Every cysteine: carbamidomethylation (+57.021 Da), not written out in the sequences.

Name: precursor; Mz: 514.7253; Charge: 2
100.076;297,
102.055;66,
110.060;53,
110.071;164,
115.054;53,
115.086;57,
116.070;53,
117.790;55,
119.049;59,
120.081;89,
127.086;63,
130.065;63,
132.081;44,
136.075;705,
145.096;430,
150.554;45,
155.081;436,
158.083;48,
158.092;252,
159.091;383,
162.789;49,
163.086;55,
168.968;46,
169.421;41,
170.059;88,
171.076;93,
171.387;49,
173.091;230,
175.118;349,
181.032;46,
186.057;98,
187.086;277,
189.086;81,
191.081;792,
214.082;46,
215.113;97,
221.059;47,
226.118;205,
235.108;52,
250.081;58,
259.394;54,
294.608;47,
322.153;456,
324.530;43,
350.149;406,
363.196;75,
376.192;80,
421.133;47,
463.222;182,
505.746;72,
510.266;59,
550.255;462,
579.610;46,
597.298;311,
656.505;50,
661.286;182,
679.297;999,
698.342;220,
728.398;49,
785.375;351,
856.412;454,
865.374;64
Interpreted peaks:
175.12: y1 +R
376.19: y4 +GSG
463.22: y5 +S
550.26: y6 +S
679.30: y7 +E
865.37: y8 +W
350.15: b2 +YW
158.09: y1-NH3
215.11: y2-NH3
661.29: y7-H2O
322.15: a2
102.06: immonium E
136.08: immonium Y
159.09: immonium W
Matches:
1. YWESSGSGR	99%
Mods: none | Molecular formula: C44H61N13O16 | Monoisotopic mass: 1027.4359 Da | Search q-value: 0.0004 | Protein match: Serrate RNA effector molecule homolog (Bm3078, A0A4E9F7N9) | Organism: Brugia malayi | Order taken from the database: G6-G8

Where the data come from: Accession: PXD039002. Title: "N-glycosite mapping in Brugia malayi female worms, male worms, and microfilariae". Sample: Brugia malayi. Sample details: material: whole worms; time: adult female; treatment: PNGase F deglycosylation in 18O water; extract: total tryptic peptides (no enrichment). Digest: trypsin. Which instrument and fragmentation? Q Exactive and HCD.